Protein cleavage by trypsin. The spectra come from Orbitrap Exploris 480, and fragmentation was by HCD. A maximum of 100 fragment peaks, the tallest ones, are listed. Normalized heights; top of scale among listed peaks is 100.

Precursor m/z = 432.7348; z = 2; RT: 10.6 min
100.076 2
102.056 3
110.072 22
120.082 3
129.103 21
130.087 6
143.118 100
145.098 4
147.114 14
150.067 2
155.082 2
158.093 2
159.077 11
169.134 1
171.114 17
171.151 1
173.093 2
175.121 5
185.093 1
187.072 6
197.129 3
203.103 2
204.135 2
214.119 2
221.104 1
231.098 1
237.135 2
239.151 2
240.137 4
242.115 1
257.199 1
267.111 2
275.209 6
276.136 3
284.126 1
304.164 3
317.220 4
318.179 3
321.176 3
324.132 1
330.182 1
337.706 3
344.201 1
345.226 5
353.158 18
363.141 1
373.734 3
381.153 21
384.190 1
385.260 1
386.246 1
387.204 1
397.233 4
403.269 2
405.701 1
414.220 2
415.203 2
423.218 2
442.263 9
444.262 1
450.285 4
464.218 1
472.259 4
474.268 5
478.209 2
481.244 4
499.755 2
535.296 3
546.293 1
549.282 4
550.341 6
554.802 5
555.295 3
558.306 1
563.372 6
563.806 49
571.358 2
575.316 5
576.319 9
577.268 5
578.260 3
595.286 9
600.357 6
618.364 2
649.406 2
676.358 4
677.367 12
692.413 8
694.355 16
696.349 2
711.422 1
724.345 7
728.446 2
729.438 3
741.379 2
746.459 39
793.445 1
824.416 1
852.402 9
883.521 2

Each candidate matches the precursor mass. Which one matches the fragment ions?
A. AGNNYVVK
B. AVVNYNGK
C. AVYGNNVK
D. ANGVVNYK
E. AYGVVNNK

B, i.e. AVVNYNGK. Matching b and y ions: 1 for A, 7 for B, 4 for C, 2 for D and 2 for E.

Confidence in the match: firm, 99%
Fragment matches:
a2 143.12
y1-H2O 129.10
b2 171.11
y6 694.36
y1 147.11
y5 595.29
y1-NH3 130.09
y4 481.24
y3 318.18
y5-NH3 578.26
y2 204.14
y4-NH3 464.22
Probably co-isolated: GIGGEHPVFQKK (3+), giving y2 275.21, y3 403.27, y4 550.34, y5 649.41, y6 746.46, y7 883.52